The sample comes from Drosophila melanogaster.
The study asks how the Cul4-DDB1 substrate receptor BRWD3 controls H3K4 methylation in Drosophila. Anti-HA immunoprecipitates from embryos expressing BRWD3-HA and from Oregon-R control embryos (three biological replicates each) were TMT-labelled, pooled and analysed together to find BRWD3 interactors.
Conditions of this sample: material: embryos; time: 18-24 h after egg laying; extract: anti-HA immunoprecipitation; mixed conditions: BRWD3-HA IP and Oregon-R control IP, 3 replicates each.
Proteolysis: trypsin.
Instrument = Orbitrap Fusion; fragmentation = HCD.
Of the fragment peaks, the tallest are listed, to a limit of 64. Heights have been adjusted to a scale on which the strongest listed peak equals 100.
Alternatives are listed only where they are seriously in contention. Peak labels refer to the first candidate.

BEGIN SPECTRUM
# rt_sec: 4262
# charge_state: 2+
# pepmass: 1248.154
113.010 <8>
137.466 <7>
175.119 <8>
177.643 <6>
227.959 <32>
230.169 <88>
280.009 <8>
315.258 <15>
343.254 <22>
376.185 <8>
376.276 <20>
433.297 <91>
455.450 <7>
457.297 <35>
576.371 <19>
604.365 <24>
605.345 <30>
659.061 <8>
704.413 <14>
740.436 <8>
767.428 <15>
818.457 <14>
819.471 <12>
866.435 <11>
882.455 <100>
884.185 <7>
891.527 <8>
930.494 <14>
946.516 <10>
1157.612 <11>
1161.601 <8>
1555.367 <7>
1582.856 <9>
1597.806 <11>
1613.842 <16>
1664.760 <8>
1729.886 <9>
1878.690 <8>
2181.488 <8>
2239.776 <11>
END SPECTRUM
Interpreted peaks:
b5	882.455
y2	433.297
intact tag	230.169
b2	457.297
y4	605.345
b3	604.365
b1	343.254
y1	376.276
a3	576.371
y13	1613.842
b4	767.428
a1	315.258
y5	704.413
y6	818.457
y7	946.516
y9	1161.601
Top hit: (+229.16)-LNFYDPNLQSQQNVGDGK(+229.16)
Confidence: very high
Mods: a TMT 6/10/11-plex tag on the N-terminus and a TMT 6/10/11-plex tag on K18
Elemental formula: C104[13C]8H173N27[15N]2O35
Calculated monoisotopic mass: 2494.2858 Da
Share of listed intensity explained: 69%
Species: Drosophila melanogaster